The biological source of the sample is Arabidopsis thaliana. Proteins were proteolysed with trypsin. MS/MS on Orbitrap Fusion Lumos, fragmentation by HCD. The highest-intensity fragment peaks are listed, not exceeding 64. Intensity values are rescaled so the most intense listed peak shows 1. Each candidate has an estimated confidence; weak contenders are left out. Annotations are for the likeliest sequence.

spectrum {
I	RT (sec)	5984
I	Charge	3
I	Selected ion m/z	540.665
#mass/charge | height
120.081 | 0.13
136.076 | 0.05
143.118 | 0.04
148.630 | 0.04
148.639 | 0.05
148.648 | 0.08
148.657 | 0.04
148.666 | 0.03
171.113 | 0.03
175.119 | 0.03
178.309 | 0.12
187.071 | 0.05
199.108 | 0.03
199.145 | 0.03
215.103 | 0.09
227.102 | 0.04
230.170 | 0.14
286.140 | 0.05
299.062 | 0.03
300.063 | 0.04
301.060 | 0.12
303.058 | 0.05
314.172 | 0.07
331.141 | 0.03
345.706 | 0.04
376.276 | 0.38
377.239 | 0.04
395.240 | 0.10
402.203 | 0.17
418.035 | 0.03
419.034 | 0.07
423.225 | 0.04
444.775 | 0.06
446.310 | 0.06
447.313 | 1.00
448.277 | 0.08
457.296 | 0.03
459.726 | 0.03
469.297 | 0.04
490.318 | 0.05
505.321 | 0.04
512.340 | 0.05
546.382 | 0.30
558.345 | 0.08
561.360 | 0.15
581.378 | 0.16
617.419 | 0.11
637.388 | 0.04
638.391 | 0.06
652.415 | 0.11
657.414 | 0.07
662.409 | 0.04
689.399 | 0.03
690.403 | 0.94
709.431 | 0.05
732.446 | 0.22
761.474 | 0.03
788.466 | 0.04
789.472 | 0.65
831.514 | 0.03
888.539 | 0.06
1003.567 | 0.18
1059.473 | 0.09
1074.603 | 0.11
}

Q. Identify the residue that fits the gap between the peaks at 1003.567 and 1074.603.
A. For a gap of 71.036, the match is alanine (A), with residue mass 71.037.

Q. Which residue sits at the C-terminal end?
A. Lysine, symbol K.

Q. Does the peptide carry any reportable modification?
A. Yes. Mods: a TMT 6/10/11-plex tag on the N-terminus and a TMT 6/10/11-plex tag on K11.

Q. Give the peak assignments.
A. 447.313 [y2], 690.403 [b4], 789.472 [b5], 376.276 [y1], 546.382 [y3], 732.446 [y5], 1003.567 [b7], 561.360 [b3], 230.170 [cleaved tag], 120.081 [F immonium], 617.419 [y4], 1074.603 [b8], 215.103 [internal VD], 448.277 [b2], 314.172 [internal ALE], 888.539 [b6], 187.071 [internal DA], 286.140 [internal VDA], 377.239 [b1], 662.409 [a4], 143.118 [internal AV-CO], 171.113 [internal AV], 199.145 [internal VV], 831.514 [y6], 761.474 [a5]

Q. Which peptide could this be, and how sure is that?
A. (tmt)-FALEVVDAVAK(tmt)
How sure: 0.99